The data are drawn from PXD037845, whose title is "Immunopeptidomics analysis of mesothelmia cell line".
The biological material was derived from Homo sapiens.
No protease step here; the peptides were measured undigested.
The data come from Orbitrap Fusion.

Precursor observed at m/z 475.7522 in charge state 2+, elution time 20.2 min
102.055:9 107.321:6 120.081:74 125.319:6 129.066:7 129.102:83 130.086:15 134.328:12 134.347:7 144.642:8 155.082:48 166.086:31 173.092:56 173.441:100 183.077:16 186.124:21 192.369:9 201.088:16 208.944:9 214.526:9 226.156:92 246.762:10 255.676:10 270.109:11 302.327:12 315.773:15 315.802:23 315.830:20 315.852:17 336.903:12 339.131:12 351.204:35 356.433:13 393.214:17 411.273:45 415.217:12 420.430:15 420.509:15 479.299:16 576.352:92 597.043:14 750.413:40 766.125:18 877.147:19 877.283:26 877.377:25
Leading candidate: EASSPKGKF [very strong]
Modifications: none
Chemical formula: C42H67N11O14
Monoisotopic mass: 949.4869 Da
Precursor error: +3.1 ppm
Backbone bonds with an ion: 5 of 8
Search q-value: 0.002
Measured neutral mass: 949.490 Da
Ion assignments: a1 at 102.055 | immonium F at 120.081 | y1 at 166.086 | a2 at 173.092 | b2-H2O at 183.077 | b2 at 201.088 | b3-H2O at 270.109 | y3 at 351.204 | b8²⁺ at 393.214 | int(PKGK) at 411.273 | y4 at 479.299 | y5 at 576.352 | y7 at 750.413